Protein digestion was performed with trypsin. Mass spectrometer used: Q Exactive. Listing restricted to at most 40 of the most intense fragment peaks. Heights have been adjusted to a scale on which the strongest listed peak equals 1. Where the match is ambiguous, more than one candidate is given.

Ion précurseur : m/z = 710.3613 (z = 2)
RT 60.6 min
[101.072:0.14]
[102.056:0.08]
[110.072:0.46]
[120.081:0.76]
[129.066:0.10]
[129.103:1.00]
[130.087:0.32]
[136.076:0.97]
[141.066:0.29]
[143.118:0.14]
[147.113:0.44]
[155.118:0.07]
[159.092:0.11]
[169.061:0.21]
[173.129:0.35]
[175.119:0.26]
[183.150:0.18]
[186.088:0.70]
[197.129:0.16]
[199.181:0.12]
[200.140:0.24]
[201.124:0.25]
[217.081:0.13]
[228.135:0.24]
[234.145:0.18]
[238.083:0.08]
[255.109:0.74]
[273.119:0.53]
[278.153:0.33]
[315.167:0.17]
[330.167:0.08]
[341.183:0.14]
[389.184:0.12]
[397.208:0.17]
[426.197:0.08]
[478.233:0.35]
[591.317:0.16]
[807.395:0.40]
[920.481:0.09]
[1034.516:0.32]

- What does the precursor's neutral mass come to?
  That works out to 1418.708 Da: (m/z − 1.00728) × 2.

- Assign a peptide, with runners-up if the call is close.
  ANSINLSEIAEMK
Probability: 0.99

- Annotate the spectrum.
  y1 at 147.11 | y2 at 278.15 | y4 at 478.23 | y5 at 591.32 | y7 at 807.40 | y8 at 920.48 | y9 at 1034.52 | b2 at 186.09 | b3 at 273.12 | y1-H2O at 129.10 | y1-NH3 at 130.09 | y3-H2O at 389.18 | b2-NH3 at 169.06 | b3-H2O at 255.11 | internal SI-CO at 173.13 | internal IN-CO at 200.14 | internal SI at 201.12 | internal SE at 217.08 | internal IN at 228.14 | internal NSI at 315.17 | internal LSE at 330.17 | imm(E) at 102.06